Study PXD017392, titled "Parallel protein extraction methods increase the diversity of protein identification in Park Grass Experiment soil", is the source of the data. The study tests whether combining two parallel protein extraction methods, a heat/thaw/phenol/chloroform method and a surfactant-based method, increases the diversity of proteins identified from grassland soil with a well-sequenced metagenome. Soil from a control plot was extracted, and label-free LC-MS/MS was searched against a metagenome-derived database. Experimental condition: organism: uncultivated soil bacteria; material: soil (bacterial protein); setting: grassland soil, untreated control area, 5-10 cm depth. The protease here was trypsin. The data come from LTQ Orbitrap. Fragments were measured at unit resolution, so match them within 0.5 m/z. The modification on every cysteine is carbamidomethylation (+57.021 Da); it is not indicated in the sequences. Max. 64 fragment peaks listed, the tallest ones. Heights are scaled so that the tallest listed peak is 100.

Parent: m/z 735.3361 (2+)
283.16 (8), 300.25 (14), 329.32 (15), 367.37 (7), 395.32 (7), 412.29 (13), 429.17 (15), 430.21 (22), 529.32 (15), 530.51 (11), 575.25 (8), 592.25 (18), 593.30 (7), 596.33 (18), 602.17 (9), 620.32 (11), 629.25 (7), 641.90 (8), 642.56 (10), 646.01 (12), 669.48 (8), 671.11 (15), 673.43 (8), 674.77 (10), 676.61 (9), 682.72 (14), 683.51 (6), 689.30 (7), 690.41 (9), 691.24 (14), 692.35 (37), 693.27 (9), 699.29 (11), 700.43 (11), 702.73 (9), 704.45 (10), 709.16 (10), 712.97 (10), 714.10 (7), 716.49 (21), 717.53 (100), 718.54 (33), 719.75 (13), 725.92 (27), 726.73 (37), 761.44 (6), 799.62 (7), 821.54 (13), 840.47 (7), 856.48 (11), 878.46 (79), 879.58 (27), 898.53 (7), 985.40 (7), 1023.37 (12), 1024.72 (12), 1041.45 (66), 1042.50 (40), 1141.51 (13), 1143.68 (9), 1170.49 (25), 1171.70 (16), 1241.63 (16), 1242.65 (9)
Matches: {"NNAEYGEYVTGPR": "99%"}
Chemical formula: C63H92N18O23; Precursor mass error: -0.4 ppm; Share of listed intensity explained: 49%; Backbone bonds with an ion: 9 of 12; Order not fixed by the main ion series: G11-R13
Peak labels: y8 (878.46), y9 (1041.45), y9 isotope (1042.50), y6 (692.35), p-H2O^2+ (726.73), y8 isotope (879.58), y10 (1170.49), y4 (430.21), b5 (592.25), y11 (1241.63), y3 (329.32), b4 (429.17), y5 (529.32), b3 (300.25), y7 (821.54), y4-H2O or b4-NH3 (412.29), b10 (1141.51), b9-NH3 (1023.37), y6 isotope (693.27), y11 isotope (1242.65), b5-NH3 (575.25), b3-NH3 (283.16), y12-H2O^2+ (669.48), b5 isotope (593.30)